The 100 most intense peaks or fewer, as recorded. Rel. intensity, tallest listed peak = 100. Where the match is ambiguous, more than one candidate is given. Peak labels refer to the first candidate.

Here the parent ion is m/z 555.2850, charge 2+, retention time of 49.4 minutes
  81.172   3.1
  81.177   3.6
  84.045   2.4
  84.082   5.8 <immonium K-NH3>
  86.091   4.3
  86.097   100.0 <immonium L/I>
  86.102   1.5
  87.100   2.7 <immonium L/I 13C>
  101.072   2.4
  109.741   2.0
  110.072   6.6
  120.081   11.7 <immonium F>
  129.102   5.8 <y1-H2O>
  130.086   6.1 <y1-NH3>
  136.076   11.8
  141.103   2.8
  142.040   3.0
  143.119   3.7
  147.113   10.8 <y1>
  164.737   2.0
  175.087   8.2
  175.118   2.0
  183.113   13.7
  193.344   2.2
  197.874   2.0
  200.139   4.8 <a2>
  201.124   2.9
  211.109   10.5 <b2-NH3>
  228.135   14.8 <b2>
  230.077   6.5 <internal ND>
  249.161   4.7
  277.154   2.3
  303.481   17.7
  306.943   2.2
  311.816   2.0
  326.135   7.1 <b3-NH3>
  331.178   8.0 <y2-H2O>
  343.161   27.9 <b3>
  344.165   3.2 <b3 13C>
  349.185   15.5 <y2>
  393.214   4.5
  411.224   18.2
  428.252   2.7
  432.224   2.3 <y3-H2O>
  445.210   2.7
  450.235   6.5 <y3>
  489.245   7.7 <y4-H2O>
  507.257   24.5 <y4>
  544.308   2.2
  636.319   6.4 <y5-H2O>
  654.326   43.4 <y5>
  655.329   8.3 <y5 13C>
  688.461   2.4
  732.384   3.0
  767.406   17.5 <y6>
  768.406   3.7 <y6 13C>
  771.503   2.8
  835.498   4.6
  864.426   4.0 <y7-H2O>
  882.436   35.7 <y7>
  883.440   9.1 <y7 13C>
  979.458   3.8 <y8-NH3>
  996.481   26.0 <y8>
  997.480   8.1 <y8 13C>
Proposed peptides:
1. LNDLFGTW(ox)K (0.90)
Modified residues: oxidation on W8 | Elemental formula: C52H76N12O15 | Theoretical neutral mass: 1108.5553 Da | Species: Drosophila melanogaster

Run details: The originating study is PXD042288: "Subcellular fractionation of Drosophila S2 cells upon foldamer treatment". The material is from Drosophila melanogaster. The protein sample was treated with trypsin for digestion. How were the spectra acquired? On Q Exactive HF, using HCD.